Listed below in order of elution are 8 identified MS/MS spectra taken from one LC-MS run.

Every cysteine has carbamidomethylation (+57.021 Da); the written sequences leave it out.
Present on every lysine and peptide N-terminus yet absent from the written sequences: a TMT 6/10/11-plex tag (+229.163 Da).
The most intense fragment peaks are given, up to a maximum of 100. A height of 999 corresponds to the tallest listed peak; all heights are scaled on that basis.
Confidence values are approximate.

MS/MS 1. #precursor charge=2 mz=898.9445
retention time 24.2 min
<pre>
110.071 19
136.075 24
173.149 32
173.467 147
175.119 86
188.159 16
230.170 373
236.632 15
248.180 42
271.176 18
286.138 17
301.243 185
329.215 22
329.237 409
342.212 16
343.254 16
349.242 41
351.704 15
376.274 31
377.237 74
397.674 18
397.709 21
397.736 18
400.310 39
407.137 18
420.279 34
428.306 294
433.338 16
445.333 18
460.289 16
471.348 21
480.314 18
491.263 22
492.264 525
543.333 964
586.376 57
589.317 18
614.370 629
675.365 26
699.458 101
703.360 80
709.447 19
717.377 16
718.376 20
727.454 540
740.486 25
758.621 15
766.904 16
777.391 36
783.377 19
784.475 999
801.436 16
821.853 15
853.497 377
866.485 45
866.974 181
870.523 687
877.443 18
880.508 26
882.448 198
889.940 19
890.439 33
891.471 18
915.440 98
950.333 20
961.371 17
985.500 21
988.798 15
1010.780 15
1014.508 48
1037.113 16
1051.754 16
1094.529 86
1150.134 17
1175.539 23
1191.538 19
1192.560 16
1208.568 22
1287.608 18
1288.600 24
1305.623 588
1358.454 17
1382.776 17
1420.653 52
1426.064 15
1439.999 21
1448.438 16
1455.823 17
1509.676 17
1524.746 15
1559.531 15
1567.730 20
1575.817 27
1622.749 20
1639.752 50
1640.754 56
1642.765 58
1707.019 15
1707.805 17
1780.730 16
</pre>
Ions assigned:
136.08: immonium Y
175.12: y1
230.17: cleaved tag
271.18: y2-17
342.21: y3-17
349.24: a1
377.24: b1
460.29: y4
492.26: b2
589.32: b3
675.37: a4
703.36: b4
783.38: y6
882.45: y7
889.94: parent-18^2+
890.44: parent-17^2+
915.44: b6
1014.51: b7
1094.53: y9
1191.54: y10-17
1208.57: y10
1287.61: y11-18
1288.60: y11-17
1305.62: y11
1420.65: y12
1509.68: b11
Proposed peptide: FDPNPDVCYTALR - 0.99
PTMs: only the fixed ones
Error: -1.2 ppm
Matched intensity: 27%
Bond coverage: 9 of 12
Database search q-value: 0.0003

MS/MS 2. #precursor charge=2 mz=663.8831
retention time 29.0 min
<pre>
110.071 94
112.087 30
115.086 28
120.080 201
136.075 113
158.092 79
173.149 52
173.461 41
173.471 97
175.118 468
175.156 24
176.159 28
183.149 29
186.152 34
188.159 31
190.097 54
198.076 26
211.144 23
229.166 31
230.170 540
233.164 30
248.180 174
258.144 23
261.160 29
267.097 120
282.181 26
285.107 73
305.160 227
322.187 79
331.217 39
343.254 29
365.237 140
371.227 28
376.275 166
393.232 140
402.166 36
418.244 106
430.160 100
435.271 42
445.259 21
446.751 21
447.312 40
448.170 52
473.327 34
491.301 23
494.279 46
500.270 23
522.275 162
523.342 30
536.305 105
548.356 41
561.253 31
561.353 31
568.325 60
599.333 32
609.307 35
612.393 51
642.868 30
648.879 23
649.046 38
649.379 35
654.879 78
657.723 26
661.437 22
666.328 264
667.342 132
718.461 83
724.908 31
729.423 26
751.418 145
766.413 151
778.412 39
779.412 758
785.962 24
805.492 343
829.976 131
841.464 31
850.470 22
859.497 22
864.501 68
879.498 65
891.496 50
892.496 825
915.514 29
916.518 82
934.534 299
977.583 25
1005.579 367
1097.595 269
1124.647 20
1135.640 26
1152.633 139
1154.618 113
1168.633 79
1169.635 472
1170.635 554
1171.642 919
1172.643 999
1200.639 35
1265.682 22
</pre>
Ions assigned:
112.09: immonium R-17
120.08: immonium F
136.08: immonium Y
158.09: y1-17
175.12: y1
230.17: cleaved tag
233.16: int IF-28
258.14: int SGL
261.16: int IF
305.16: y2-17
322.19: y2
365.24: a1
371.23: int SGLI
393.23: b1
418.24: y3-17
435.27: y3
494.28: a2
522.28: b2
548.36: y4
609.31: b3
654.88: parent-18^2+
661.44: y5
666.33: b4
718.46: y6
751.42: a5
779.41: b5
805.49: y7
864.50: a6
892.50: b6
916.52: y8-18
934.53: y8
977.58: a7
1005.58: b7
Proposed peptide: YESGLIIFR - 0.99
PTMs: only the fixed ones
Error: -2.2 ppm
Matched intensity: 48%
Bond coverage: 8 of 8
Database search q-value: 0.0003

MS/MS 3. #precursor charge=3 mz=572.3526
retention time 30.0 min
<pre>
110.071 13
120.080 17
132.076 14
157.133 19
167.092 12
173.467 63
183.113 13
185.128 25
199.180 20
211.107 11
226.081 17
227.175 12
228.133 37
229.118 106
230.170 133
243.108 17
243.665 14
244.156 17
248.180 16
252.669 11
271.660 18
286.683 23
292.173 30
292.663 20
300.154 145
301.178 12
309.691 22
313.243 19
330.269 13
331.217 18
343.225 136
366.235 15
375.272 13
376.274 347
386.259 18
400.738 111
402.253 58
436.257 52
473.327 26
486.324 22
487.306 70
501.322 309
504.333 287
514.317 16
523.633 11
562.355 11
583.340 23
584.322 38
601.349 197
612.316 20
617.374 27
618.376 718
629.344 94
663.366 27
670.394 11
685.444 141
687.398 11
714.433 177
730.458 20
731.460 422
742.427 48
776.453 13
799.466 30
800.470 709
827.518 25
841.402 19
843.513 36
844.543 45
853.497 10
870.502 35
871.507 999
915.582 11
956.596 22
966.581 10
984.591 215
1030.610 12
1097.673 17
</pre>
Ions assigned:
157.13: int AL-28
185.13: int AL
199.18: int IL-28
227.18: int IL
228.13: int LN
229.12: int LD
230.17: cleaved tag
243.11: int NQ
244.16: y2-17^2+
252.67: y2^2+
300.15: int ALD
301.18: y3-17^2+
309.69: y3^2+
331.22: b1
366.24: y4^2+
376.27: y1
402.25: b2
473.33: a3
486.32: y2-18
487.31: y2-17
501.32: b3
504.33: y2
601.35: y3-17
618.38: y3
685.44: b5
714.43: y4-17
731.46: y4
800.47: b6
827.52: y5-17
843.51: a7
844.54: y5
853.50: b7-18
871.51: b7
915.58: y6
956.60: a8
966.58: b8-18
984.59: b8
1030.61: y7
1097.67: b9
Proposed peptide: TAVALDAILNQK - 0.99
PTMs: only the fixed ones
Error: -2.0 ppm
Matched intensity: 83%
Bond coverage: 10 of 11
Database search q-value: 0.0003

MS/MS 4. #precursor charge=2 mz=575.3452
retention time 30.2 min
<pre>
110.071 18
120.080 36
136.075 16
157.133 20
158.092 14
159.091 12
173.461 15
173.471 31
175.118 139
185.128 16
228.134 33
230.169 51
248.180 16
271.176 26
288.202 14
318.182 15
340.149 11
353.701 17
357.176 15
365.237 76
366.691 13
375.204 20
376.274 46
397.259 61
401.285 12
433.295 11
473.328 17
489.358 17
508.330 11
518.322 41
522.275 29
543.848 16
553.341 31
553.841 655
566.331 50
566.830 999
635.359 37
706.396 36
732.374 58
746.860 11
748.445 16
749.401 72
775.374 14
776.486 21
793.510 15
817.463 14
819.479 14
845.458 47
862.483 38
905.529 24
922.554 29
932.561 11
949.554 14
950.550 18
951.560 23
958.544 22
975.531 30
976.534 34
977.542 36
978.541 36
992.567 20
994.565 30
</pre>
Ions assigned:
136.08: immonium Y
158.09: y1-17
175.12: y1
228.13: int NI
230.17: cleaved tag
271.18: y2-17
288.20: y2
357.18: int ENI
401.29: y3
566.83: parent-17^2+
635.36: b3
732.37: b4-17
749.40: b4
845.46: b5-17
862.48: b5
958.54: b6-17
Proposed peptide: IYENILR - 0.90
PTMs: only the fixed ones
Error: +0.2 ppm
Matched intensity: 48%
Bond coverage: 4 of 6
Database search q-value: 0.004

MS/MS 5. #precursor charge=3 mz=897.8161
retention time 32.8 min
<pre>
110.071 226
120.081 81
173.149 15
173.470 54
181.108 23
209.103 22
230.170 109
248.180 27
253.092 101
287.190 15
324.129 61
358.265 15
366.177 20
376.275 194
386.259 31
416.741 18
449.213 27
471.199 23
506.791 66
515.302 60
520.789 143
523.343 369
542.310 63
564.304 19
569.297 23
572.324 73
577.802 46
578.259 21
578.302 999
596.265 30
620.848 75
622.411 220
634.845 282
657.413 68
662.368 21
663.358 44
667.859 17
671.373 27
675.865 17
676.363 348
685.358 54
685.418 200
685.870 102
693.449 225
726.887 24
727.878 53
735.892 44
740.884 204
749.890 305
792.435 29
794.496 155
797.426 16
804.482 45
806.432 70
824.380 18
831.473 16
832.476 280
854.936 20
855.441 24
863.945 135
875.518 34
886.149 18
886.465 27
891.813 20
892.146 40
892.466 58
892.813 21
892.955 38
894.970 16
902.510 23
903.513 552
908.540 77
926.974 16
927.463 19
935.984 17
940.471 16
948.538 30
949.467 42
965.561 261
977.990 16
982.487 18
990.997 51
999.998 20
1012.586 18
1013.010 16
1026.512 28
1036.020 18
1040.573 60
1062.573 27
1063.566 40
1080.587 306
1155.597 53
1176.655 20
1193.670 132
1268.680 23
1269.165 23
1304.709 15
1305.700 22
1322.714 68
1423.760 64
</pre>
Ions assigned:
110.07: immonium H
120.08: immonium F
181.11: int AH-28
209.10: int AH
230.17: cleaved tag
253.09: int HD
287.19: b1
324.13: int AHD
358.27: a2
366.18: int HDL
376.28: y1
386.26: b2
471.20: int FAHD
515.30: b3
520.79: b8^2+
523.34: y2
569.30: b9-18^2+
572.32: b4
578.30: b9^2+
622.41: y3
634.85: b10^2+
676.36: b11-18^2+
693.45: y4
740.88: b12-18^2+
749.89: b12^2+
794.50: y5
797.43: b13-18^2+
804.48: a6
806.43: b13^2+
832.48: b6
854.94: b14-18^2+
855.44: b14-18^2+ isotope
863.95: b14^2+
875.52: a7
891.81: parent-18^3+
892.15: parent-17^3+
894.97: y14^2+
903.51: b7
908.54: y6
940.47: b16-18^2+
948.54: y7-17
965.56: y7
991.00: b17-18^2+
1000.00: b17^2+
1026.51: b18-18^2+
1040.57: b8
1062.57: y8-18
1063.57: y8-17
1080.59: y8
1155.60: b9
1176.66: y9-17
1193.67: y9
1268.68: b10
1304.71: y10-18
1322.71: y10
1423.76: y11
Proposed peptide: GVEGLFAHDLTEIDGNTAVFK - 0.99
PTMs: only the fixed ones
Error: -2.1 ppm
Matched intensity: 81%
Bond coverage: 19 of 20
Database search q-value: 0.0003

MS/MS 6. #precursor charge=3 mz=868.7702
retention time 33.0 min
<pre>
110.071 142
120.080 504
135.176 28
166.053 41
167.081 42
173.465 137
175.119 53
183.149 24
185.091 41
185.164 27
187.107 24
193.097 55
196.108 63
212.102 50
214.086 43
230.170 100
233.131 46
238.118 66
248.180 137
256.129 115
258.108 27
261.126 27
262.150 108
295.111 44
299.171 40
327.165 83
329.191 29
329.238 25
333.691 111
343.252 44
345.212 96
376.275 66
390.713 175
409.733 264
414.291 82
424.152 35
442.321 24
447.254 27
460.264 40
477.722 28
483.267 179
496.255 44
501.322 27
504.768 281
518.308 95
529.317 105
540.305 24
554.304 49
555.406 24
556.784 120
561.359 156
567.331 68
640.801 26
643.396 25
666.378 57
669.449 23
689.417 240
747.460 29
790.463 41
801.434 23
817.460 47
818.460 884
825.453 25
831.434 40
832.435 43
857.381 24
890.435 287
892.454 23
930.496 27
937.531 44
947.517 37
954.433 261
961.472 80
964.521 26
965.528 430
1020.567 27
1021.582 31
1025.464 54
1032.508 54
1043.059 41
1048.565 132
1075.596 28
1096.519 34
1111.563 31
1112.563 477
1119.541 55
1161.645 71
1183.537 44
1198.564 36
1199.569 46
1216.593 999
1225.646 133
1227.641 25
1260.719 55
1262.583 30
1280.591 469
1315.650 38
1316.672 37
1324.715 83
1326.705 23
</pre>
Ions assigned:
120.08: immonium F
167.08: int PS-18
175.12: y1
185.09: int PS
230.17: cleaved tag
233.13: int M(+15.99)I-28
238.12: int PSA-18
256.13: int PSA
258.11: int QE
261.13: int M(+15.99)I
295.11: int FM(+15.99)
327.17: int PSAA
329.19: y3-64
343.25: b1
414.29: b2
424.15: int EFM(+15.99)
477.72: y8^2+
561.36: b3
640.80: y12^2+
689.42: b4
790.46: a5
801.43: b5-17
818.46: b5
857.38: y7
890.44: y8-64
937.53: a6
947.52: b6-18
954.43: y8
961.47: y9-64
965.53: b6
1025.46: y9
1032.51: y10-64
1048.57: b7-64
1112.56: b7
1119.54: y11-64
1161.65: b8-64
1183.54: y11
1216.59: y12-64
1225.65: b8
1260.72: b9-64
1262.58: y12-18
1280.59: y12
1324.72: b9
Proposed peptide: LAFQEFM(+15.99)IVPSAAPTFSEAM(+15.99)R - 0.99
PTMs: oxidation on M7 and oxidation on M20
Error: -3.0 ppm
Matched intensity: 65%
Bond coverage: 14 of 20
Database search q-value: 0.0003

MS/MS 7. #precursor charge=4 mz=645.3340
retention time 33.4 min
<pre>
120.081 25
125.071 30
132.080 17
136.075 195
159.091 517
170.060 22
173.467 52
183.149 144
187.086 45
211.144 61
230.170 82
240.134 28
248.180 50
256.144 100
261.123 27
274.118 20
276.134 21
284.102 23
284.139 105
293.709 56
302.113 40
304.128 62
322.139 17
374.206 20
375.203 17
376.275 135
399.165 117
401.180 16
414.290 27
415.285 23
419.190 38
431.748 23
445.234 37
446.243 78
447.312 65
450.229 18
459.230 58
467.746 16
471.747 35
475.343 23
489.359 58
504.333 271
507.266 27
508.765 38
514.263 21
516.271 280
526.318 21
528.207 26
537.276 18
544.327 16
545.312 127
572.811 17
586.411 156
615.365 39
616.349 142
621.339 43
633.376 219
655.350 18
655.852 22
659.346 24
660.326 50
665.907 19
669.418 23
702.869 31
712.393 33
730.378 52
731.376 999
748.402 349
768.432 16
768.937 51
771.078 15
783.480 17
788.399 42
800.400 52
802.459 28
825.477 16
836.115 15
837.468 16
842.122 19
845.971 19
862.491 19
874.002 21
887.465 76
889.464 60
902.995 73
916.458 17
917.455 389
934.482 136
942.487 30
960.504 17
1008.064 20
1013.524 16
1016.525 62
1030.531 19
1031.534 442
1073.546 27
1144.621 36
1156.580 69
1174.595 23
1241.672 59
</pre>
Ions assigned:
136.08: immonium Y
159.09: immonium W
183.15: int PL-28
211.14: int PL
230.17: cleaved tag
256.14: int PW-28
261.12: int YP
274.12: int DW-28
284.14: int PW
302.11: int DW
304.13: int GTY-18
322.14: int GTY
374.21: int YPL
399.17: int PWD
401.18: int DWV
415.29: int GK
419.19: int GTYP
446.24: b2
447.31: y2
459.23: y6-17^2+
467.75: y6^2+
504.33: y3
507.27: y7-18^2+
516.27: y7^2+
526.32: int EGK-18
528.21: int PWDE
544.33: int EGK
545.31: b3
572.81: y8^2+
615.37: y4-18
616.35: b4
621.34: y9^2+
633.38: y4
702.87: y10^2+
731.38: b5
748.40: y5
889.46: a6
917.46: b6
934.48: y6
942.49: int PWDEGK
1013.52: y7-18
1016.53: b7
1031.53: y7
1073.55: b8
1144.62: y8
1156.58: b9-18
1174.60: b9
1241.67: y9
Proposed peptide: SEVADWVGTYPLPWDEGKA - 0.99
PTMs: only the fixed ones
Error: -3.4 ppm
Matched intensity: 76%
Bond coverage: 16 of 18
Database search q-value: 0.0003

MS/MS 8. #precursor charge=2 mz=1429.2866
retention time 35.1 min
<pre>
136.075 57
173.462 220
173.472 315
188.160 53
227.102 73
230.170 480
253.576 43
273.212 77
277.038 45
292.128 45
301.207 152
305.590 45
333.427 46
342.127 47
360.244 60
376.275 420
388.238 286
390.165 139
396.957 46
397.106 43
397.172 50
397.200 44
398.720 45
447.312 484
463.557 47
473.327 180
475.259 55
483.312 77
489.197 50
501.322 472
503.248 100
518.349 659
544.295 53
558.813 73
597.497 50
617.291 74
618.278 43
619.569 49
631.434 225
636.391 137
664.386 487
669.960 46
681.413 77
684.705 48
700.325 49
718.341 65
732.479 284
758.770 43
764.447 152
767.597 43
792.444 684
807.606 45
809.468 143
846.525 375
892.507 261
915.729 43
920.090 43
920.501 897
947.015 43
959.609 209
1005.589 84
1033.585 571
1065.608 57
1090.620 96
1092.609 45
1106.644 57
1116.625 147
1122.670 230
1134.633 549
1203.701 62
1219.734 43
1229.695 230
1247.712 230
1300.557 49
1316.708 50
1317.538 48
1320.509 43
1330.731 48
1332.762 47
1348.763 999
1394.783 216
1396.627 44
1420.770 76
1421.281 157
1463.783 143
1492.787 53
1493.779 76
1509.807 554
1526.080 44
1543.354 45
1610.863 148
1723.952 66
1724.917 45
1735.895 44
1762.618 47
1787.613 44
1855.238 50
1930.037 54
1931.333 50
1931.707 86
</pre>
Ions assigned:
136.08: immonium Y
227.10: int PE
230.17: cleaved tag
273.21: a1
292.13: int YQ
301.21: b1
342.13: int DPE
360.24: a2
376.28: y1
388.24: b2
390.17: int PEY
447.31: y2
473.33: a3
483.31: b3-18
489.20: int FDPE
501.32: b3
503.25: int PEYI
518.35: y3
617.29: int PEYIN
631.43: y4
636.39: a4
664.39: b4
718.34: int PEYINT
732.48: y5
764.45: a5
792.44: b5
846.53: y6
892.51: a6
920.50: b6
959.61: y7
1005.59: a7
1033.59: b7
1106.64: a8
1116.63: b8-18
1122.67: y8
1134.63: b8
1229.70: b9-18
1247.71: b9
1348.76: y10
1394.78: b10
1420.77: parent-17^2+
1421.28: parent-17^2+ isotope
1463.78: y11
1492.79: b11-17
1493.78: b11-17 isotope
1509.81: b11
1610.86: y12
1723.95: y13
1735.90: b13
Proposed peptide: ASLYQQLTLFDPEYINTIAAK - 0.99
PTMs: only the fixed ones
Error: -3.2 ppm
Matched intensity: 80%
Bond coverage: 19 of 20
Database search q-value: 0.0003

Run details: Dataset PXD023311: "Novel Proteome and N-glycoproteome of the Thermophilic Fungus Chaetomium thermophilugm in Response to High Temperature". Material from Thermochaetoides thermophila was analysed. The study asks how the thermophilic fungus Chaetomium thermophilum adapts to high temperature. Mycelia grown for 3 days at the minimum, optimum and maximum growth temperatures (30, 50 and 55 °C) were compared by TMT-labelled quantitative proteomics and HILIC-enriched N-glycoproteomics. Sample conditions: strain: CGMCC 3.17990; material: mycelium; medium: CCM medium; time: 3 days growth; temperature: 30, 50 and 55 °C mixed in one TMT set; fraction: 18. Proteolysis: trypsin. The spectra come from Q Exactive Plus, and fragmentation was by HCD.